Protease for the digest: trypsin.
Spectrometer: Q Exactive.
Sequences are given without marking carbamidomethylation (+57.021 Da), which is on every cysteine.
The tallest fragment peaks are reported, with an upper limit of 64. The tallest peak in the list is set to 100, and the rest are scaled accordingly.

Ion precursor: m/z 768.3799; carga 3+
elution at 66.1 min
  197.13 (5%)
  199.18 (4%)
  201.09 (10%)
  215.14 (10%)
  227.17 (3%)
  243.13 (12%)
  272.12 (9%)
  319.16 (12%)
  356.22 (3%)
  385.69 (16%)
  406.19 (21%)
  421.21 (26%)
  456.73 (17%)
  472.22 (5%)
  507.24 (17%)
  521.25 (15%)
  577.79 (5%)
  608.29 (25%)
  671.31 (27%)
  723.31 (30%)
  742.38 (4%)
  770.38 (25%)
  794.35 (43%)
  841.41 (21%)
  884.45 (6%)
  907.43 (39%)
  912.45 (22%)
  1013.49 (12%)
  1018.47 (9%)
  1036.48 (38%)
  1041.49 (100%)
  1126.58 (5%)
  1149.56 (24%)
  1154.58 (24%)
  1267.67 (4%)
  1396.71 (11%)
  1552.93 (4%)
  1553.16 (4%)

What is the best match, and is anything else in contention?
  AREDAQVAAEILEIADTTSGDK (confidence 99%)

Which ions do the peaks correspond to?
1041.49 b10, 794.35 y8, 907.43 y9, 1036.48 y10, 723.31 y7, 671.31 b6, 421.21 b8(2+), 770.38 b7, 608.29 y6, 1149.56 y11, 1154.58 b11, 912.45 b9, 841.41 b8, 406.19 y4, 456.73 b9(2+), 507.24 y5, 385.69 b7(2+), 521.25 b10(2+), 319.16 y3, 243.13 int(EI), 1013.49 a10, 1396.71 b13, 201.09 int(AE), 215.14 int(EI-28), 272.12 int(AAE), 1018.47 y10-18, 884.45 a9, 472.22 b4, 577.79 b11(2+), 1126.58 a11, 199.18 int(IL-28), 742.38 a7, 1267.67 b12, 356.22 int(EIL), 227.17 int(IL)